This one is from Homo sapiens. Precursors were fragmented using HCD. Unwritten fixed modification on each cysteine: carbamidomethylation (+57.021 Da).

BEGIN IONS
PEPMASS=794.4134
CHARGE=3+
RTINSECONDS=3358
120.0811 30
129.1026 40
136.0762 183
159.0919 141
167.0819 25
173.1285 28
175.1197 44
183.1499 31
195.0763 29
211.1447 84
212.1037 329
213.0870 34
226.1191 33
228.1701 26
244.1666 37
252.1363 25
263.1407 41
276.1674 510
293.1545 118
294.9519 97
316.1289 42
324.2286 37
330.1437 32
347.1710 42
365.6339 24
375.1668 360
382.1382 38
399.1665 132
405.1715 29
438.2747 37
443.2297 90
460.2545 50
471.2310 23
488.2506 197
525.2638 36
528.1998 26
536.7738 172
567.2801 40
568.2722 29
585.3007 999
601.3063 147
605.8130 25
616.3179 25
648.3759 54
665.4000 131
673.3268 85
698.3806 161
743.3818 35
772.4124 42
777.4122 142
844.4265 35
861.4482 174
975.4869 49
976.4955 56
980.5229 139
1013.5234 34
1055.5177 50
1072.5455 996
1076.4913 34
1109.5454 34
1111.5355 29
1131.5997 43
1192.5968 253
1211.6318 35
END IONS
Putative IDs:
1) PIINNLEWETVPNYLPPDTR: very high, 99%
PTMs: none
Elemental formula: C109H165N27O33
Theoretical neutral mass: 2380.2063 Da
Share of listed intensity explained: 78%
Cleavages seen: 13 of 19
From protein: rRNA methyltransferase 3, mitochondrial (MRM3, Q9HC36)
Location: 264-283
Neutral mass: 2380.218 Da
Residues whose order the peaks leave open: P1-I2, N5-L6, E7-W8, E9-V11, P17-D18
Marked peaks: Imm-Y = 136.0762, Imm-W = 159.0919, y1 = 175.1197, a2 = 183.1499, b2 = 211.1447, int(PN) = 212.1037, int(PD) = 213.0870, y2 = 276.1674, y5^2 = 293.1545, int(EW) = 316.1289, b3 = 324.2286, int(PNY) = 375.1668, b4 = 438.2747, y4 = 488.2506, y9^2 = 536.7738, y5-17 = 568.2722, y5 = 585.3007, b6-17 = 648.3759, b6 = 665.4000, y6 = 698.3806, b7-17 = 777.4122, y7-17 = 844.4265, y7 = 861.4482, y8 = 975.4869, y8 M+1 = 976.4955, b8 = 980.5229, y9-17 = 1055.5177, y9 = 1072.5455, b10-18 = 1192.5968